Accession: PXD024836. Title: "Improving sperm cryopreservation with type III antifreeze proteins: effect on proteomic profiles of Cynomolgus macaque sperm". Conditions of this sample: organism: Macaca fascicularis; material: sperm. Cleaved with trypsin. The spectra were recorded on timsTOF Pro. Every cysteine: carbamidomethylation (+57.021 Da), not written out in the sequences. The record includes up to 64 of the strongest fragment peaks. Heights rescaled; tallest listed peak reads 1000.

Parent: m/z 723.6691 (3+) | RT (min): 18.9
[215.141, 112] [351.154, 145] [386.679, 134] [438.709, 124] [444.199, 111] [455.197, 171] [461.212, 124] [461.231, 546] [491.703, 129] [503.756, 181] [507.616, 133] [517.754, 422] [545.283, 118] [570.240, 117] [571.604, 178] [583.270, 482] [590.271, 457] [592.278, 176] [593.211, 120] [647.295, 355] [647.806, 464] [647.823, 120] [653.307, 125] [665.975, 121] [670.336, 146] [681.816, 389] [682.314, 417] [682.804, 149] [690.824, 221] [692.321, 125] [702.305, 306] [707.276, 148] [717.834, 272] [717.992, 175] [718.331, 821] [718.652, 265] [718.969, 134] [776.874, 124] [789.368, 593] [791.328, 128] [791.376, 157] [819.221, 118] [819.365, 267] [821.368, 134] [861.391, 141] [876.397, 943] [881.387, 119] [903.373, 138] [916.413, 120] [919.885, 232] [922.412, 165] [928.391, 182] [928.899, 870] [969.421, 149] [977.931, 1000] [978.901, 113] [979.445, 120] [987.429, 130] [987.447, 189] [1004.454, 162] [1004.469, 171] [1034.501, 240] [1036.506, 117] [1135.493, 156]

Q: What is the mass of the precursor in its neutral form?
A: Result 2167.985 Da; calc: (m/z − 1.00728) × 3.

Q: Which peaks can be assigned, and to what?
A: 461.231 y(4) | 590.271 y(5) +E | 718.331 y(6) +Q | 789.368 y(7) +A | 876.397 y(8) +S | 438.709 y(8)^2 | 1004.469 y(9) +Q | 1135.493 y(10) +M | 682.314 y(12)^2 +DL | 819.365 y(14)^2 +HH | 928.391 y(16)^2 +SM | 977.931 y(17)^2 +V | 215.141 b(2) +TL | 461.212 b(8)^2 | 1034.501 b(9) +L | 517.754 b(9)^2 | 583.270 b(10)^2 +M | 647.295 b(11)^2 +Q | 690.824 b(12)^2 +S | 444.199 y(4)-NH3 | 351.154 y(6)-NH3^2 | 386.679 y(7)-NH3^2 | 987.447 y(9)-NH3 | 919.885 y(16)-NH3^2 | 969.421 y(17)-NH3^2 | 681.816 b(12)-H2O^2 | 717.834 b(13)-NH3^2 | 717.992 p-NH3^3

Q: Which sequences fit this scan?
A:
- TLVSMHHDLMQSAQEGQEK (confident)

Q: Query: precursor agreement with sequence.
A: Theoretical m/z = 723.6736, thus error = -6.2 ppm.

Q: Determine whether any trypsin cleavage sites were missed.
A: No site was missed.

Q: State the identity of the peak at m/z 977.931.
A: Peak m/z 977.931 -> y(17)^2: the last 17 residues (VSMHHDLMQSAQEGQEK), charge 2+.